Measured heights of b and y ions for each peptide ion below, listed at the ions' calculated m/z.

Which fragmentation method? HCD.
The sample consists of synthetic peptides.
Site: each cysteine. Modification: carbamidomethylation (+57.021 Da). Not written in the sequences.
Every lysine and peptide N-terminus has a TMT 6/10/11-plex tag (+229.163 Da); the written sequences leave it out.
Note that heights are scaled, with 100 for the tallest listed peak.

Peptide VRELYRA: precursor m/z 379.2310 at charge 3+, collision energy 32
243.1735 / 37 "b2++"
246.1561 / 17 "y2"
307.6948 / 34 "b3++"
329.2386 / 46 "b1"
364.2368 / 38 "b4++"
404.2272 / 12 "y6++"
409.2194 / 100 "y3"
445.7685 / 44 "b5++"
522.3035 / 67 "y4"
651.3461 / 48 "y5"

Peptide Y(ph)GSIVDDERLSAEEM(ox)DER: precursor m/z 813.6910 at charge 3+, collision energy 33
175.1190 / 20 "y1"
304.1616 / 100 "y2"
419.1885 / 2 "y3"
473.1999 / 4 "b1"
566.2239 / 2 "y4"
626.2853 / 5 "y10++"
672.8054 / 11 "b9++"
690.8066 / 67 "y11++"
695.2665 / 4 "y5"
729.3474 / 5 "b10++"
730.3374 / 8 "b4"
748.3201 / 20 "y12++"
772.8634 / 3 "b11++"
829.4058 / 7 "b5"
855.3678 / 3 "y14++"
872.9033 / 12 "b13++"
895.3462 / 3 "y7"
937.4246 / 10 "b14++"
944.4328 / 21 "b6"
982.3782 / 4 "y8"
1059.4597 / 49 "b7"
1068.4557 / 23 "b16++"
1095.4623 / 3 "y9"
1132.9771 / 5 "b17++"
1188.5023 / 3 "b8"

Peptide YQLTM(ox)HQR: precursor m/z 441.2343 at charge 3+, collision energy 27
175.1190 / 17 "y1"
220.6219 / 24 "y3++"
294.1396 / 14 "y4++"
303.1775 / 31 "y2"
344.6634 / 17 "y5++"
393.2336 / 10 "b1"
401.2054 / 5 "y6++"
440.2365 / 67 "y3"
510.2627 / 5 "b6++"
521.2921 / 100 "b2"
574.2920 / 5 "b7++"
587.2719 / 38 "y4"
634.3762 / 48 "b3"
688.3195 / 24 "y5"
735.4238 / 14 "b4"
801.4036 / 2 "y6"
882.4592 / 7 "b5"

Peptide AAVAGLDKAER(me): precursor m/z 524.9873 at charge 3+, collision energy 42
189.1346 / 99 "y1"
301.2073 / 41 "b1"
318.1772 / 4 "y2"
372.2444 / 56 "b2"
373.7397 / 100 "y4++"
389.2143 / 8 "y3"
431.2532 / 7 "y5++"
471.3128 / 51 "b3"
487.7953 / 3 "y6++"
516.3060 / 14 "y7++"
542.3500 / 25 "b4"
551.8245 / 19 "y8++"
592.8738 / 30 "b8++"
599.3714 / 39 "b5"
601.3588 / 19 "y9++"
628.3923 / 20 "b9++"
636.8773 / 30 "y10++"
692.9136 / 22 "b10++"
712.4555 / 8 "b6"
746.4722 / 8 "y4"
827.4824 / 37 "b7"
861.4991 / 8 "y5"
974.5832 / 3 "y6"
1031.6046 / 14 "y7"
1102.6418 / 21 "y8"
1201.7102 / 5 "y9"

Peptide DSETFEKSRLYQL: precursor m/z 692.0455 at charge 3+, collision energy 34
260.1605 / 14 "y2"
345.1971 / 86 "b1"
432.2292 / 29 "b2"
561.2718 / 57 "b3"
568.8531 / 43 "y7++"
648.3478 / 100 "b7++"
662.3195 / 43 "b4"
757.4324 / 29 "y10++"
809.3879 / 14 "b5"
865.4697 / 43 "y12++"
938.4305 / 14 "b6"